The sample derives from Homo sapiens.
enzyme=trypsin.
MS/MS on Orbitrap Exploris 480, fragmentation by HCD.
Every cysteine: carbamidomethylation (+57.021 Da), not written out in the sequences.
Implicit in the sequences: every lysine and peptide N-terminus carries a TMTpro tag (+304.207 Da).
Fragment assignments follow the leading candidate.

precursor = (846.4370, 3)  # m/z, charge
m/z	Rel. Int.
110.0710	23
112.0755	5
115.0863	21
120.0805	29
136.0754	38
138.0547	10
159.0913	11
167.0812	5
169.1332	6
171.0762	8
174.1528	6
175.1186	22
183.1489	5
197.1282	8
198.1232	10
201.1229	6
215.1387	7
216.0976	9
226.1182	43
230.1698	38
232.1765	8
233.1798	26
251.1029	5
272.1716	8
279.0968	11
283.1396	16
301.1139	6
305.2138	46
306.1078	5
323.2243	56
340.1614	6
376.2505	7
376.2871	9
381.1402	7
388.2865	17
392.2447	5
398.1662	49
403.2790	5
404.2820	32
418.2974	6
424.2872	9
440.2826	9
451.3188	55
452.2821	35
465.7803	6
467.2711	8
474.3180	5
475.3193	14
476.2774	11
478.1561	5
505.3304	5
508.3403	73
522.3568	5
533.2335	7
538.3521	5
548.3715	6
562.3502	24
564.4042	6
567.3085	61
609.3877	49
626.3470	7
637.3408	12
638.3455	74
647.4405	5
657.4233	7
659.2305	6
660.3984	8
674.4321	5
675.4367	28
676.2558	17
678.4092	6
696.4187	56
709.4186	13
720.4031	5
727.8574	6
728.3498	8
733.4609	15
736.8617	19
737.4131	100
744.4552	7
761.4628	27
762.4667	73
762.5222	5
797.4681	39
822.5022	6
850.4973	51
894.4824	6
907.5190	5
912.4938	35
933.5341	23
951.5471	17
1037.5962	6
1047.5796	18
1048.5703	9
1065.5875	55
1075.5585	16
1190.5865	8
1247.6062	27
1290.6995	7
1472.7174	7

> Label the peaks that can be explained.
immonium F (120.0805) | immonium Y (136.0754) | internal-LT-H2O (197.1282) | internal-PQ-CO (198.1232) | internal-LT (215.1387) | internal-TN (216.0976) | internal-PQ (226.1182) | internal-DY-CO (251.1029) | internal-DY (279.0968) | internal-PQG (283.1396) | internal-QGD (301.1139) | cleaved tag (305.2138) | internal-NPQ (340.1614) | internal-PQGD (398.1662) | a1 (424.2872) | y1 (451.3188) | b1 (452.2821) | y2 (508.3403) | b2 (567.3085) | y3 (609.3877) | b3 (638.3455) | internal-PQGDYD (676.2558) | y4-H2O (678.4092) | y4 (696.4187) | a4 (709.4186) | y11-H2O²⁺ (727.8574) | y11-NH3²⁺ (728.3498) | y11²⁺ (736.8617) | b4 (737.4131) | y5 (797.4681) | a5 (822.5022) | b5 (850.4973) | y6-H2O (894.4824) | y6 (912.4938) | b6-H2O (933.5341) | b6 (951.5471) | a7 (1037.5962) | b7-H2O (1047.5796) | b7-NH3 (1048.5703) | b7 (1065.5875) | y7 (1075.5585) | y8 (1190.5865) | y9 (1247.6062) | b9 (1290.6995) | y11 (1472.7174)

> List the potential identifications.
FN(+0.98)AVLTNPQGDYDTSTGK, probability 99%

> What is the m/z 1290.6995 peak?
m/z 1290.6995 is assigned as b9, that is, the first 9 residues (FNAVLTNPQ), charge 1+.

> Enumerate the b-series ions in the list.
b1, b2, b3, b4, b5, b6, b7 and b9.

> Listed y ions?
y1, y2, y3, y4, y5, y6, y7, y8, y9 and y11.